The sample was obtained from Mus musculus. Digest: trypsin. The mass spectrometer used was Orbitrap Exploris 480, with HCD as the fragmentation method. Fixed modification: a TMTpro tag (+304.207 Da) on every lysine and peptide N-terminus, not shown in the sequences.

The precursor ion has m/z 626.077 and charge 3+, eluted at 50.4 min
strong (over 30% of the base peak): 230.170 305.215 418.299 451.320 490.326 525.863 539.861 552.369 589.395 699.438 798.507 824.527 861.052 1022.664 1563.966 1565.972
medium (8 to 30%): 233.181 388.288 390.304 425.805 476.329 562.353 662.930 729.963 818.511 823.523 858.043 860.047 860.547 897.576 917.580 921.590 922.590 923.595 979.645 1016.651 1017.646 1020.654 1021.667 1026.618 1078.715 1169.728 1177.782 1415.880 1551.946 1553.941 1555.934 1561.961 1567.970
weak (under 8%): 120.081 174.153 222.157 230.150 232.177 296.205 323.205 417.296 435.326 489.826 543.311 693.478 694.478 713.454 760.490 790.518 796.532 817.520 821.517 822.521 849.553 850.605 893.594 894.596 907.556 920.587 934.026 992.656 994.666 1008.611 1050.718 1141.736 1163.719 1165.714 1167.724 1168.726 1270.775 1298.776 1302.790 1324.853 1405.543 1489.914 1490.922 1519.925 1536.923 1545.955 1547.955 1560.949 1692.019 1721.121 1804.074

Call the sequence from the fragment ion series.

Given a precursor m/z of 626.077 and a charge of 3+, the neutral mass equals 1875.209 Da.

y ladder, starting at 19.018 for water plus a proton, read from the C-terminus:
y1 451.320: +432.302 = K(+304.21)
y2 552.369: +101.049 = T
y3 699.438: +147.069 = F
y4 798.507: +99.069 = V
y5 897.576: +99.069 = V
y6 1026.618: +129.042 = E
From the end of the y ladder to the whole peptide (MH+): 849.60 = perhaps K(+304.21) + L/I, after taking off the terminal +304.21 (order unknown)

b fragments, read from the N-terminus, starting with one proton (1.007):
b1 418.299: +417.292 = L/I with the terminal +304.21
b2 850.605: +432.306 = K(+304.21)
b3 979.645: +129.040 = E
b4 1078.715: +99.070 = V
b5 1177.782: +99.067 = V
b6 1324.853: +147.071 = F
From the end of the b ladder to the whole peptide (MH+, less water): 533.35 = perhaps K(+304.21) + T (order unknown)

Matched to LKEVVFTK, 1875.202 Da calc. The ladders do not distinguish L from I.

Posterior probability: 0.99
Explained peaks:
F immonium 120.081
tag ion 305.215
a1+ 390.304
b2-NH3++ 417.296
b1+ 418.299
b2++ 425.805
y1+ 451.320
b3++ 490.326
b4++ 539.861
y2+ 552.369
internal KE 562.353
b5++ 589.395
b6++ 662.930
y3+ 699.438
b7++ 713.454
y7++ 729.963
internal KEVV 760.490
y4+ 798.507
b2+ 850.605
y5+ 897.576
b3+ 979.645
y6-H2O+ 1008.611
y6+ 1026.618
a4+ 1050.718
b4+ 1078.715
b5+ 1177.782
b6+ 1324.853